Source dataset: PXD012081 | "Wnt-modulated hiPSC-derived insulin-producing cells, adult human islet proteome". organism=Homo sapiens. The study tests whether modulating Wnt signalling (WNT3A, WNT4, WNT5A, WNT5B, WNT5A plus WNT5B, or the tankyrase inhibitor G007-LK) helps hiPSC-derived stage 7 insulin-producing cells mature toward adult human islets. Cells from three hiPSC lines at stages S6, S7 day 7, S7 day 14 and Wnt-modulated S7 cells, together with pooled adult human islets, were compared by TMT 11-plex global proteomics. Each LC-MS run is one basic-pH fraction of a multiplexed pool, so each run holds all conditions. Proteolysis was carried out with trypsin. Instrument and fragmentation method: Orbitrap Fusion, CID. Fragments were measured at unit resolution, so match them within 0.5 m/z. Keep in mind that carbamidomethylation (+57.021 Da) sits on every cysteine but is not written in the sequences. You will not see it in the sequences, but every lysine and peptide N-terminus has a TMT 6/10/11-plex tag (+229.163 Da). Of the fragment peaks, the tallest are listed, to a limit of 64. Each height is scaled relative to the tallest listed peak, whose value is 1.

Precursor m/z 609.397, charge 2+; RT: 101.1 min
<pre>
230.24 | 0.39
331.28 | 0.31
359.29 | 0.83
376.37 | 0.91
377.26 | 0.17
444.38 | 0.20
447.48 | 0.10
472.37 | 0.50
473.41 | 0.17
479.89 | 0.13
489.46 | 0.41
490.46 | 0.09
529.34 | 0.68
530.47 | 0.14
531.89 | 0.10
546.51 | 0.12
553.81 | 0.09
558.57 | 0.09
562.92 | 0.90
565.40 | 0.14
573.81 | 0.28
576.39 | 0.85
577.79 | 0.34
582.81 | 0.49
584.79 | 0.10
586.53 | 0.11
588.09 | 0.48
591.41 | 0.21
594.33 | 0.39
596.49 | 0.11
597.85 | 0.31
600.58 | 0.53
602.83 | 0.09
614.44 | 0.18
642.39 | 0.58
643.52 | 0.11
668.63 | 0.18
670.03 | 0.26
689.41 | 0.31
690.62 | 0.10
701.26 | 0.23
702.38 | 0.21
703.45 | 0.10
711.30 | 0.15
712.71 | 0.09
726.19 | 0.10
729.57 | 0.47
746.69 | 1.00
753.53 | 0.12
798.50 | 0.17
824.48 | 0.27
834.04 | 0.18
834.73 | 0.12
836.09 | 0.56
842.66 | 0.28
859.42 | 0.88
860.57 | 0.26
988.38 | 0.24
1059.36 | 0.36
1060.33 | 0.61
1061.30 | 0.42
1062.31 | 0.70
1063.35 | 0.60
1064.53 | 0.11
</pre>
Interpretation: ELGISIK
Estimated confidence: about even
Alternatives: ELGISLK, about even
Leucine and isoleucine cannot be told apart here.
Peak labels for the first candidate: 376.37 y(1) | 489.46 y(2) | 576.39 y(3) | 689.41 y(4) | 746.69 y(5) | 859.42 y(6) | 359.29 b(1) | 472.37 b(2) | 529.34 b(3) | 642.39 b(4) | 729.57 b(5) | 842.66 b(6) | 824.48 b(6)-H2O | 331.28 a(1) | 444.38 a(2) | 600.58 parent-H2O 2+ | 377.26 y(1) iso1 | 473.41 b(2) iso1 | 490.46 y(2) iso1 | 530.47 b(3) iso1 | 643.52 b(4) iso1 | 860.57 y(6) iso1